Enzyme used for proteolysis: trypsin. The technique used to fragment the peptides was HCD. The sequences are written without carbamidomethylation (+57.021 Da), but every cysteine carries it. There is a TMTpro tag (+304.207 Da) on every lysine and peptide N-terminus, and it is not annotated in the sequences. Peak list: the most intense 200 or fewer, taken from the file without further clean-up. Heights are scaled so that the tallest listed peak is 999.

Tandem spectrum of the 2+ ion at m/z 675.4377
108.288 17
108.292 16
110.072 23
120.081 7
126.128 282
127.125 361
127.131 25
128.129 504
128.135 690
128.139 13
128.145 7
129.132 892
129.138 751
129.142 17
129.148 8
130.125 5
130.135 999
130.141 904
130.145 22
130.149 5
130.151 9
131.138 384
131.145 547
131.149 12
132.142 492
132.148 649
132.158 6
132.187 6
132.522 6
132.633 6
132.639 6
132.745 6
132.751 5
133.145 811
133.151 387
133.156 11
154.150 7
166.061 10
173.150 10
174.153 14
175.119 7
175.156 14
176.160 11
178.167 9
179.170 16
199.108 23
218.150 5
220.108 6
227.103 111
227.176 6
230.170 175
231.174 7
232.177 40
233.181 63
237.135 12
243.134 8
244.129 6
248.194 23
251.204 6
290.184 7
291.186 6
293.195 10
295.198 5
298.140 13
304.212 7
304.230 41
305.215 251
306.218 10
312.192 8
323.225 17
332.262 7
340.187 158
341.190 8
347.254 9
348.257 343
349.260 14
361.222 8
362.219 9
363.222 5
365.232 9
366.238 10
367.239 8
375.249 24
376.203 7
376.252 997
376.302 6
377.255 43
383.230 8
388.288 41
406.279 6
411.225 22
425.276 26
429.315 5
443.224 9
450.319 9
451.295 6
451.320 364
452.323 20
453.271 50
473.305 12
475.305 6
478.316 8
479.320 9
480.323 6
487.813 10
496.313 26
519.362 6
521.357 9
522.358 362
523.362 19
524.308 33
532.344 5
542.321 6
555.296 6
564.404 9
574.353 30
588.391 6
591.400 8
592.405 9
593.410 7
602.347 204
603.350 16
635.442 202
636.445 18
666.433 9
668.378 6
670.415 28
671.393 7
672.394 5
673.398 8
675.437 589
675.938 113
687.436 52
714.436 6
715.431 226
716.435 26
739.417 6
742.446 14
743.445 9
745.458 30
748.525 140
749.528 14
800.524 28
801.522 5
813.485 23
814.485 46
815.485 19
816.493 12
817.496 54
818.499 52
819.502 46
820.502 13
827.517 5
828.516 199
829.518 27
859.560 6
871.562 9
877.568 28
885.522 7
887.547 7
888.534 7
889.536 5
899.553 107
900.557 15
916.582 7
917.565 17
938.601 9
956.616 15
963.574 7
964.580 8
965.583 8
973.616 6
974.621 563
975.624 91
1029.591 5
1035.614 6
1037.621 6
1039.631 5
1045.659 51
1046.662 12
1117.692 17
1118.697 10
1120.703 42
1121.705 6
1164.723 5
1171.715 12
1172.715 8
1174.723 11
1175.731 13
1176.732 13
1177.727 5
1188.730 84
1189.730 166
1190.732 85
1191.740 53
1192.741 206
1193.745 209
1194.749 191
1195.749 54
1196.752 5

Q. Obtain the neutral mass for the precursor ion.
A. The neutral mass is 1348.861 Da, from (m/z − 1.00728) × 2.

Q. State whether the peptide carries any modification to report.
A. No, none.

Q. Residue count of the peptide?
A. Number of residues: 7.

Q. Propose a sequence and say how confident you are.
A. {"APELLAK": "99%"}

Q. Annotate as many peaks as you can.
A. y1 451.320 | y2 522.358 | y3 635.442 | y4 748.525 | y5 877.568 | y6 974.621 | y6^2+ 487.813 | b1 376.252 | b2 473.305 | b3 602.347 | b4 715.431 | b5 828.516 | b6 899.553 | y5-18 859.560 | y6-18 956.616 | a1 348.257 | a3 574.353 | a4 687.436 | a5 800.524 | a6 871.562 | parent-18^2+ 666.433 | parent^2+ 675.437 | internal-PE-28 199.108 | internal-PE 227.103 | internal-LL 227.176 | internal-EL 243.134 | internal-PEL 340.187 | internal-PELL 453.271 | internal-PELLA 524.308 | whole tag 305.215 | reporter 126.128 | reporter 127.125 | reporter 127.131 | reporter 128.129 | reporter 128.135 | reporter 128.139 | reporter 129.132 | reporter 129.138 | reporter 129.142 | reporter 130.135 | reporter 130.141 | reporter 130.145 | reporter 131.138 | reporter 131.145 | reporter 131.149 | reporter 132.142 | reporter 132.148 | reporter 133.145 | reporter 133.151 | reporter 133.156 | whole tag iso1 306.218 | internal-PEL iso1 341.190 | a1 iso1 349.260 | b1 iso1 377.255 | y1 iso1 452.323 | y2 iso1 523.362 | b3 iso1 603.350 | y3 iso1 636.445 | parent^2+ iso1 675.938 | b4 iso1 716.435 | y4 iso1 749.528 | a5 iso1 801.522 | b5 iso1 829.518 | b6 iso1 900.557 | y6 iso1 975.624

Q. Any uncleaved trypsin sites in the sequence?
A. Missed cleavages: none.